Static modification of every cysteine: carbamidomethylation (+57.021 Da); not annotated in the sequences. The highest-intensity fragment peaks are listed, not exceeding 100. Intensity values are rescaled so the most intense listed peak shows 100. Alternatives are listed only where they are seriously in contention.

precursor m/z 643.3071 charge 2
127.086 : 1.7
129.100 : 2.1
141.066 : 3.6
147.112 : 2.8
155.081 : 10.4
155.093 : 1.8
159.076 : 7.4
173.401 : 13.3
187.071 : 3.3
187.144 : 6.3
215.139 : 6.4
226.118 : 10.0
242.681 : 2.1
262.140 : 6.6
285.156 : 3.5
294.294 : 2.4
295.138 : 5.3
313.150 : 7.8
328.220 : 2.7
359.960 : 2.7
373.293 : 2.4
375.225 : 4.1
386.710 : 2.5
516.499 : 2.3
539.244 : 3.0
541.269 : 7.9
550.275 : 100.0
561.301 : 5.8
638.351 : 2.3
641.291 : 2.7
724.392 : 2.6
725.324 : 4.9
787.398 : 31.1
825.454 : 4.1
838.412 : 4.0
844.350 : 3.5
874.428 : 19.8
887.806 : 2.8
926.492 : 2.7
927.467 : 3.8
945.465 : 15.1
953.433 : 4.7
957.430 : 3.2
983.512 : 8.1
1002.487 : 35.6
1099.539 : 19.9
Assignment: GEPGASPEWLDK (high, 99%)
Modifications: none; Elemental formula: C57H84N14O20; Intensity explained: 74%; Taxon: Ferrimicrobium acidiphilum; Order taken from the database: G1-E2, P7-E8
Fragment annotation:
  550.28 y10 2+
  1002.49 y9
  787.40 y6
  1099.54 y10
  874.43 y7
  945.47 y8
  155.08 int(PG)
  226.12 int(PGA)
  541.27 y10-H2O 2+
  313.15 int(PGAS)
  159.08 a2
  262.14 y2
  561.30 y4
  375.23 y3
  187.07 b2
  539.24 int(PGASPE)
  147.11 y1
  641.29 int(PEWLD)
  127.09 int(PG-CO)

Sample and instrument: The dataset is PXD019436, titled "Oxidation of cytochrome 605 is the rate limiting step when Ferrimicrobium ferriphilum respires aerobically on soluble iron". Organism: Ferrimicrobium acidiphilum DSM 19497. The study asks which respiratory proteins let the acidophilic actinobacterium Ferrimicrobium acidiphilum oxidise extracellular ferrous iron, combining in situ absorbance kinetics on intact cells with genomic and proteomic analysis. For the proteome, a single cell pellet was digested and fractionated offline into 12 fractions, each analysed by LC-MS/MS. Recorded for this sample: run type: fraction series; strain: DSM 19497; material: cells; fraction: basic reverse phase fraction 03. The peptides come from proteins digested with trypsin. Instrument: Orbitrap Fusion, HCD.